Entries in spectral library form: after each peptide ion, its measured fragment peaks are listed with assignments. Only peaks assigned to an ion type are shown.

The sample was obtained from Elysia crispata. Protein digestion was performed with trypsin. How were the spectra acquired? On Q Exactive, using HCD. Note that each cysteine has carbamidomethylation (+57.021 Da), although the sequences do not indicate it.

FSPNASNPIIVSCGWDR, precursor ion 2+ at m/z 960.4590
133.043 Th / 1870 [imm C(cam)]
159.092 Th / 2810 [imm W]
175.119 Th / 3411 [y(1)]
283.139 Th / 4660 [PNA internal]
370.176 Th / 1127 [SPNA internal]
484.216 Th / 1437 [PNASN internal]
780.314 Th / 3696 [y(6)]
879.384 Th / 4173 [y(7)]
992.471 Th / 3440 [y(8)]
1202.598 Th / 10000 [y(10)]
1316.646 Th / 1814 [y(11)]
1403.676 Th / 3346 [y(12)]
1474.708 Th / 1839 [y(13)]
Assignment confidence: firm

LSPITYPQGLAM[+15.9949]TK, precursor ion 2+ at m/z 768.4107
129.103 Th / 3606 [y(1)-H2O]
130.086 Th / 3251 [y(1)-NH3]
136.076 Th / 7357 [imm Y]
147.113 Th / 4197 [y(1)]
173.129 Th / 2567 [a(2)]
201.124 Th / 2260 [b(2)]
280.166 Th / 2702 [b(3)-H2O]
298.174 Th / 1509 [b(3)]
312.192 Th / 5029 [PIT internal]
395.194 Th / 1240 [y(3)]
475.253 Th / 1516 [PITY internal]
572.336 Th / 1337 [y(6)-CH4SO]
636.338 Th / 1959 [y(6)]
797.452 Th / 7322 [y(8)-CH4SO]
861.445 Th / 10000 [y(8)]
960.510 Th / 2413 [y(9)-CH4SO]
1024.501 Th / 3588 [y(9)]
1125.554 Th / 3478 [y(10)]
Assignment confidence: firm